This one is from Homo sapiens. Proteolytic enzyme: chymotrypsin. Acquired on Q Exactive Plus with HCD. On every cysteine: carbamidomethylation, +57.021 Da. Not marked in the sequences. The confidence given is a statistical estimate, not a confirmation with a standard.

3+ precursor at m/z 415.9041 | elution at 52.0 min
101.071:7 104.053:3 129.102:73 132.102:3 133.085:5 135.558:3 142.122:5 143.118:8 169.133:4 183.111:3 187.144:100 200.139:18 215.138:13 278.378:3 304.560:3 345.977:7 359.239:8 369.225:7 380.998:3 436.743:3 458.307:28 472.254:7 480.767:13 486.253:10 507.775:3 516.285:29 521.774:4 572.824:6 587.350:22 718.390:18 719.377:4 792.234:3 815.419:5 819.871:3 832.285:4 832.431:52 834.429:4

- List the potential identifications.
  TLAKNMEVRAI [0.99]

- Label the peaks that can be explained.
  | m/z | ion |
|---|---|
| 187.144 | a2 |
| 832.431 | y7 |
| 516.285 | y9(2+) |
| 458.307 | y4 |
| 587.350 | y5 |
| 718.390 | y6 |
| 200.139 | int AK |
| 480.767 | y8(2+) |
| 215.138 | b2 |
| 359.239 | y3 |
| 472.254 | y8-NH3(2+) |
| 572.824 | y10(2+) |
| 507.775 | y9-NH3(2+) |
| 104.053 | imm M |
| 132.102 | y1 |